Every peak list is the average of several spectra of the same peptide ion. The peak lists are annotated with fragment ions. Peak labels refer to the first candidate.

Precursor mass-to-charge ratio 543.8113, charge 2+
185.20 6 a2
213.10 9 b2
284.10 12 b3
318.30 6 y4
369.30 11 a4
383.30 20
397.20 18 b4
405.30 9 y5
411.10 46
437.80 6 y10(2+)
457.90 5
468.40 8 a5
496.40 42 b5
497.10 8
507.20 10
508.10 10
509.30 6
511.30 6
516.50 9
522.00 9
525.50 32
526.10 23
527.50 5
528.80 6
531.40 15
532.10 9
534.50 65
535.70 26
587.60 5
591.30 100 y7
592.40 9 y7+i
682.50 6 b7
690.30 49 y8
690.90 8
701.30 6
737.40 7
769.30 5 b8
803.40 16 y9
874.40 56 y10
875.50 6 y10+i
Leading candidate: VIALVGESGGGK
Confidence: confident
Modifications: none
Monoisotopic mass: 1085.6081 Da
Intensity explained: 53%
From protein: Heavy metal tolerance protein (hmt1, Q02592)
Location: 612-623
Residues whose order the peaks leave open: V1-I2, G6-E7, G9-K12

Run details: Sample source (organism): Schizosaccharomyces pombe. Fragmentation by CID. Expect fragment mass errors of up to 0.5 m/z.